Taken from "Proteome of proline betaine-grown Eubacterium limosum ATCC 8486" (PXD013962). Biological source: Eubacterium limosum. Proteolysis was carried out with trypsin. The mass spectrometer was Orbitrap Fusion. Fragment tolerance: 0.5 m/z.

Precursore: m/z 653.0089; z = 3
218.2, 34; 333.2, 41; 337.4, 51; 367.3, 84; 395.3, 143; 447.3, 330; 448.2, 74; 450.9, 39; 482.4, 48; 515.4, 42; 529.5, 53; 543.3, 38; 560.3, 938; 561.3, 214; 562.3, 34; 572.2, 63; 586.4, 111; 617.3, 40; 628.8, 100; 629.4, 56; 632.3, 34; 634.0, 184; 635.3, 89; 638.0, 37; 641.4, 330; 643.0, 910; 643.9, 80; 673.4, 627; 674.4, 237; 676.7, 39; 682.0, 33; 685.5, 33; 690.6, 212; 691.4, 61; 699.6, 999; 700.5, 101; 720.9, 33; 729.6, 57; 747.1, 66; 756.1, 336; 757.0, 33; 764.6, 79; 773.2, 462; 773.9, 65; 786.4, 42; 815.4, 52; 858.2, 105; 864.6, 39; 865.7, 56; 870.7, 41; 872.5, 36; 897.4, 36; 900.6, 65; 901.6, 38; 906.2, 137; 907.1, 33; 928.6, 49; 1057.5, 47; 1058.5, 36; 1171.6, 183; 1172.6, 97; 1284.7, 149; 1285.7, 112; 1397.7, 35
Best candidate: ELGLSEDALENLIINN(+0.98)AK [high, 85%]; alternatively ELGLSEDALENLIIN(+0.98)NAK [very low, 10%]
Theoretical neutral mass: 1956.0052 Da
Share of listed intensity explained: 82%
Cleavages seen: 14 of 17
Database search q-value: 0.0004
Source protein: cysteine-S-conjugate beta-lyase (B2M23_08260, A0AAC9W309)
Species: Eubacterium limosum
Neutral mass: 1956.005 Da
Peak annotations (best match): 218.2 is y2 | 333.2 is y3 | 337.4 is y6²⁺ | 395.3 is b4-H2O | 447.3 is y4 | 448.2 is y4 iso1 | 450.9 is y8²⁺ | 482.4 is b5-H2O | 515.4 is y9²⁺ | 529.5 is b10²⁺ | 543.3 is y5-NH3 | 560.3 is y5 | 561.3 is y5 iso1 | 586.4 is b11²⁺ | 629.4 is b6 | 634.0 is b12-H2O²⁺ | 643.0 is b12²⁺ | 673.4 is y6 | 674.4 is y6 iso1 | 690.6 is b13-H2O²⁺ | 699.6 is b13²⁺ | 729.6 is y13²⁺ | 747.1 is b14-H2O²⁺ | 756.1 is b14²⁺ | 773.2 is y14²⁺ | 786.4 is y7 | 815.4 is b8 | 858.2 is y16²⁺ | 900.6 is y8 | 901.6 is y8 iso1 | 906.2 is b17²⁺ | 1057.5 is b10 | 1058.5 is b10 iso1 | 1171.6 is b11 | 1172.6 is b11 iso1 | 1284.7 is b12 | 1285.7 is b12 iso1 | 1397.7 is b13